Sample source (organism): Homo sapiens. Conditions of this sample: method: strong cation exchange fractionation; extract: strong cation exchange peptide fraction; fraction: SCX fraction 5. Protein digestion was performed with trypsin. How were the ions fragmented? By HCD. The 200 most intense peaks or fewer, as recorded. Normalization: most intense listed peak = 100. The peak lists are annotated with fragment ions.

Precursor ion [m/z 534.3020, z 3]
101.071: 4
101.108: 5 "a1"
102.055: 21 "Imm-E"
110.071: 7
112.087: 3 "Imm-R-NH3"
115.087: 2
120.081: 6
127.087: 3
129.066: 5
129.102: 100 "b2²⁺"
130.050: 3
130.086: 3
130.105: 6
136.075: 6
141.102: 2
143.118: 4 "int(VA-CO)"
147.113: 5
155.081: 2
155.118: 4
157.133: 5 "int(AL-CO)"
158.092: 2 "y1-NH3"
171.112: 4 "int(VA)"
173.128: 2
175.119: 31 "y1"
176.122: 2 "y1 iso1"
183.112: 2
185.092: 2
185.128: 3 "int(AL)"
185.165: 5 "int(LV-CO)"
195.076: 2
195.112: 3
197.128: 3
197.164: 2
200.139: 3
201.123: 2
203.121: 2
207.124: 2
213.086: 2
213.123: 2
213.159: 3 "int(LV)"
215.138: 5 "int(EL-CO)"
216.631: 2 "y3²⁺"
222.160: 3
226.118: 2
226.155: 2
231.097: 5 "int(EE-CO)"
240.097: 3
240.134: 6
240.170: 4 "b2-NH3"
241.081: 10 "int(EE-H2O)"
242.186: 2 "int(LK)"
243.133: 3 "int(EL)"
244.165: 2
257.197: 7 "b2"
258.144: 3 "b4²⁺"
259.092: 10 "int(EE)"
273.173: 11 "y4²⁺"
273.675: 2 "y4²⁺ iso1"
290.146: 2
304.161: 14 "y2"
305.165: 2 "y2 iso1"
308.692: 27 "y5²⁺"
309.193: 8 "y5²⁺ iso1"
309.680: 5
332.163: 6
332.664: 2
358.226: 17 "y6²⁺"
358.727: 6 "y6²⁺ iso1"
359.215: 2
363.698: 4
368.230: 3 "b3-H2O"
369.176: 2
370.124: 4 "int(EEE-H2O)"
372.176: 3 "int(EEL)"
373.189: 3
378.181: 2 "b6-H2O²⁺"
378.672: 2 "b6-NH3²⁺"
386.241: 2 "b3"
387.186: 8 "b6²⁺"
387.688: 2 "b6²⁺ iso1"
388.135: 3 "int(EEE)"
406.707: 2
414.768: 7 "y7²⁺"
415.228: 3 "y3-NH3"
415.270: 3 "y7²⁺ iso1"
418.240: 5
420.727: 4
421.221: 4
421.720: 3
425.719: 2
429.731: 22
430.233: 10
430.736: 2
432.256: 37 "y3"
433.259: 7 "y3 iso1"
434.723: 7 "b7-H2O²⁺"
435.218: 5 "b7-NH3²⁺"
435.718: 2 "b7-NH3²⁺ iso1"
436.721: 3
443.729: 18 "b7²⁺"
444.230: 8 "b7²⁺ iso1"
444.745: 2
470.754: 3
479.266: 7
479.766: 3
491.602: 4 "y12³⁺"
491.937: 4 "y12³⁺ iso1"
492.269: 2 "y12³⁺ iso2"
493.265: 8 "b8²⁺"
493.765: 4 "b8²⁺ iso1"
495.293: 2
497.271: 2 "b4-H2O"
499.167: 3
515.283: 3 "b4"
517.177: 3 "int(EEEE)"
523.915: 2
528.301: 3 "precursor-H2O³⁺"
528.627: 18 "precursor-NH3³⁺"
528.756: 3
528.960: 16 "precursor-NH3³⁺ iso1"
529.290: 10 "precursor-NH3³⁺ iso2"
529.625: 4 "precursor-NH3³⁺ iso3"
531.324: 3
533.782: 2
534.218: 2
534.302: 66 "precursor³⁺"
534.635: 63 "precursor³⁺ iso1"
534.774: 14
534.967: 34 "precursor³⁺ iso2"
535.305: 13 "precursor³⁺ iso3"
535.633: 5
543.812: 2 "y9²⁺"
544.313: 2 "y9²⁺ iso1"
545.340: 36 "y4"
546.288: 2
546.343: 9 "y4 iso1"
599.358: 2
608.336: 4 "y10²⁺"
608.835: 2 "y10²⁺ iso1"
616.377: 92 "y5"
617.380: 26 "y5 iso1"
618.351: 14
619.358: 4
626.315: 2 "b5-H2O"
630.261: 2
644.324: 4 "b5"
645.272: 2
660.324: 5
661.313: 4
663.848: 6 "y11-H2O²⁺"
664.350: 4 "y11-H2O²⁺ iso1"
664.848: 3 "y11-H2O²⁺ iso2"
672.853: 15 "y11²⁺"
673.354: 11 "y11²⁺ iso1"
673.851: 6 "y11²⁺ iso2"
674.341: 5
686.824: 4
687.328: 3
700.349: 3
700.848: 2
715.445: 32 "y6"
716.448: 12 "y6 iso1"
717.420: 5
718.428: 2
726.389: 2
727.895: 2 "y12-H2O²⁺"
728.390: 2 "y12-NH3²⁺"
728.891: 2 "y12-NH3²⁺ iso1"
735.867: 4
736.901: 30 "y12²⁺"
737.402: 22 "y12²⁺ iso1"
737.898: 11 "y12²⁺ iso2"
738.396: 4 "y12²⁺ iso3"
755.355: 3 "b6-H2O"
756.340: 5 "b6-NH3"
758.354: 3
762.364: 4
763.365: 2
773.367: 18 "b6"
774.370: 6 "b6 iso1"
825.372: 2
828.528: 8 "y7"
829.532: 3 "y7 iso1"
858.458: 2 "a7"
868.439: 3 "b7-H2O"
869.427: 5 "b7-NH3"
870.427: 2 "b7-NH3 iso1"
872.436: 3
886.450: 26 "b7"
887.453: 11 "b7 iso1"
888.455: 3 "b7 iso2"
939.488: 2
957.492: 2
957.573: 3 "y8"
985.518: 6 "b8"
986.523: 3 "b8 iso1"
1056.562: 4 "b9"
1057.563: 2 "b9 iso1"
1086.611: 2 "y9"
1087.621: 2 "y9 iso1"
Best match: KKEEEELVALKER
Reliability: 99%
Also possible: nothing close
Modifications: none | Elemental formula: C69H121N19O24 | Theoretical neutral mass: 1599.8832 Da | Observed mass: 1599.884 Da | Residues whose order the peaks leave open: none